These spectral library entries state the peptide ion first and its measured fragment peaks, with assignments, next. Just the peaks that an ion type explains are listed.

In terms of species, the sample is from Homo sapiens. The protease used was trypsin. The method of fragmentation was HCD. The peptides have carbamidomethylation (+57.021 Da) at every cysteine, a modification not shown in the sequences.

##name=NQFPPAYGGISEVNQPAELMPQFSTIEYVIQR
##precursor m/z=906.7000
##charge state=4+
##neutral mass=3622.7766
101.071 : 114 immonium Q
102.055 : 71 immonium E
104.053 : 73 immonium M
120.081 : 396 immonium F
136.076 : 198 immonium Y
141.102 : 80 int PA-CO
169.097 : 186 int PA
175.119 : 216 y1+
198.123 : 44 int QP-CO
201.124 : 77 int IS
226.083 : 300 b2-NH3+
226.118 : 560 int QP
242.150 : 76 int IQ
243.109 : 999 b2+
243.133 : 99 int EL
266.151 : 173 int PPA
298.140 : 550 int PAE
303.177 : 187 y2+
373.188 : 203 int QFP
390.176 : 652 b3+
411.224 : 387 int PAEL
416.262 : 261 y3+
429.213 : 88 int PPAY
515.330 : 172 y4+
542.264 : 205 int PAELM
655.321 : 131 b6+
678.394 : 473 y5+
732.373 : 74 y12-NH3++
740.893 : 376 y12++
807.433 : 719 y6+
818.385 : 199 b7+
920.517 : 284 y7+
932.421 : 171 b9+
1011.515 : 112 y17++
1021.566 : 175 y8+
1045.503 : 156 b10+
1108.601 : 276 y9+
1261.582 : 83 b12+
1480.781 : 392 y12+
1481.784 : 420 y12+ iso1
Chance of being right: 99%

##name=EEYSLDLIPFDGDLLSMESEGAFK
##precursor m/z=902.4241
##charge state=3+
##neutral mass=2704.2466
102.056 : 84 a1+
104.054 : 61 immonium M
120.081 : 288 immonium F
129.103 : 206 y1-H2O+
136.076 : 217 immonium Y
147.113 : 169 y1+
199.181 : 66 int LI-CO
201.124 : 106 int SL
217.134 : 244 int PF-CO
227.176 : 60 int LI
229.119 : 97 int LD
231.098 : 70 a2+
241.082 : 79 b2-H2O+
245.129 : 127 int PF
259.093 : 187 b2+
294.182 : 188 y2+
316.151 : 129 int SLD
342.203 : 68 int LDL
360.156 : 258 int PFD
365.219 : 76 y3+
417.177 : 78 int PFDG
422.156 : 78 b3+
422.241 : 193 y4+
429.235 : 64 int SLDL
479.214 : 133 int YSLD
491.179 : 132 b4-H2O+
532.205 : 523 int PFDGD
551.284 : 84 y5+
638.315 : 267 y6+
645.289 : 210 int PFDGDL
719.289 : 134 b6-H2O+
737.299 : 139 b6+
749.345 : 71 y7-H2O+
767.358 : 250 y7+
832.372 : 177 b7-H2O+
850.383 : 239 b7+
862.897 : 80 y16-H2O++
871.901 : 344 y16++
898.399 : 279 y8+
945.458 : 107 b8-H2O+
963.468 : 174 b8+
967.418 : 71 y9-H2O+
985.431 : 999 y9+
1098.516 : 379 y10+
1211.601 : 135 y11+
1383.658 : 94 y13+
1498.680 : 131 y14+
Chance of being right: 99%

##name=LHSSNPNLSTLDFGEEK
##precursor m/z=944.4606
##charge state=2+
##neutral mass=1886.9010
110.072 : 246 immonium H
129.102 : 182 y1-H2O+
147.113 : 149 y1+
223.155 : 184 a2+
251.150 : 999 b2+
258.145 : 112 y2-H2O+
276.155 : 118 y2+
338.182 : 279 b3+
462.219 : 178 y4+
521.247 : 134 b5-H2O+
522.230 : 149 b5-NH3+
539.257 : 251 b5+
609.288 : 350 y5+
724.314 : 179 y6+
837.396 : 124 y7+
863.440 : 95 b8+
887.915 : 143 y16++
938.447 : 95 y8+
1025.478 : 227 y9+
1349.662 : 466 y12+
1550.734 : 95 y14+
1637.765 : 205 y15+
Chance of being right: 99%

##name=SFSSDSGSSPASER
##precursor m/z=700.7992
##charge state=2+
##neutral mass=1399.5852
120.081 : 128 immonium F
157.061 : 53 int SS-H2O
175.071 : 33 int SS
175.119 : 113 y1+
203.066 : 21 int SD
207.113 : 999 a2+
235.108 : 411 b2+
272.088 : 67 int SSD-H2O
290.098 : 71 int SSD
304.128 : 121 b3-H2O+
304.160 : 35 y2+
322.141 : 101 b3+
377.130 : 19 int SSDS
391.197 : 53 y3+
430.199 : 16 y9-H2O++
462.231 : 30 y4+
506.188 : 24 b5-H2O+
542.254 : 19 y5-NH3+
559.284 : 447 y5+
611.231 : 18 b6+
628.309 : 20 y6-H2O+
646.315 : 265 y6+
733.346 : 227 y7+
772.355 : 19 y8-H2O+
790.368 : 528 y8+
859.396 : 20 y9-H2O+
877.399 : 632 y9+
992.425 : 320 y10+
1061.446 : 19 y11-H2O+
1079.458 : 382 y11+
1148.478 : 75 y12-H2O+
1166.491 : 599 y12+
Chance of being right: 99%

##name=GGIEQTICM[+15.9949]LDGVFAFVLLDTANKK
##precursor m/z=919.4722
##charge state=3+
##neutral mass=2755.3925
120.081 : 999 immonium F
129.102 : 141 y1-H2O+
191.117 : 140 int FA-CO
219.112 : 275 int FA
228.134 : 78 b3+
258.107 : 67 int EQ
272.122 : 129 int DGV
357.176 : 70 b4+
366.180 : 80 int FAF
389.249 : 75 y3+
451.766 : 72 y8++
460.285 : 128 y4+
561.338 : 458 y5+
574.836 : 74 y10++
575.338 : 79 y10++ iso1
676.361 : 682 y6+
681.354 : 146 b7-H2O+
683.889 : 231 y12++
789.446 : 720 y7+
902.527 : 959 y8+
913.462 : 70 precursor-H2O+++
1001.596 : 802 y9+
1006.424 : 133 b9+
1148.670 : 656 y10+
1219.702 : 607 y11+
1273.566 : 176 b12-H2O+
1291.567 : 260 b12+
1366.773 : 639 y12+
1372.629 : 77 b13-H2O+
1390.635 : 242 b13+
1637.875 : 79 y15+
Chance of being right: 99%

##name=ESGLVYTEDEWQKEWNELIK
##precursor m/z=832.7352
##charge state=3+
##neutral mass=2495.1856
102.056 : 139 a1+
129.103 : 368 y1-H2O+
130.087 : 139 y1-NH3+
136.076 : 304 immonium Y
143.118 : 147 int GL-CO
147.113 : 351 y1+
159.092 : 144 immonium W
171.113 : 88 int GL
189.087 : 173 a2+
199.072 : 181 b2-H2O+
217.083 : 144 b2+
235.145 : 128 int VY-CO
237.124 : 69 int YT-CO
256.093 : 249 b3-H2O+
258.145 : 164 int KE
260.198 : 270 y2+
263.140 : 88 int VY
265.119 : 84 int YT
270.182 : 83 int GLV
274.104 : 457 b3+
346.125 : 72 int TED
357.214 : 75 int SGLV
359.193 : 341 a4+
369.178 : 624 b4-H2O+
373.282 : 147 y3+
387.188 : 275 b4+
458.262 : 87 a5+
468.246 : 208 b5-H2O+
475.168 : 75 int TEDE
486.257 : 81 b5+
502.324 : 72 y4+
509.189 : 79 int YTED
616.367 : 107 y5+
687.367 : 69 y10++
751.887 : 79 y11++
752.388 : 95 y11++ iso1
802.448 : 187 y6+
809.401 : 135 y12++
873.922 : 151 y13++
924.447 : 524 y14++
931.491 : 247 y7+
996.973 : 104 y15-H2O++
997.471 : 168 y15-NH3++
1005.978 : 999 y15++
1055.513 : 486 y16++
1059.586 : 260 y8+
1140.567 : 108 y18++
1187.646 : 142 y9+
1373.728 : 108 y10+
Chance of being right: 99%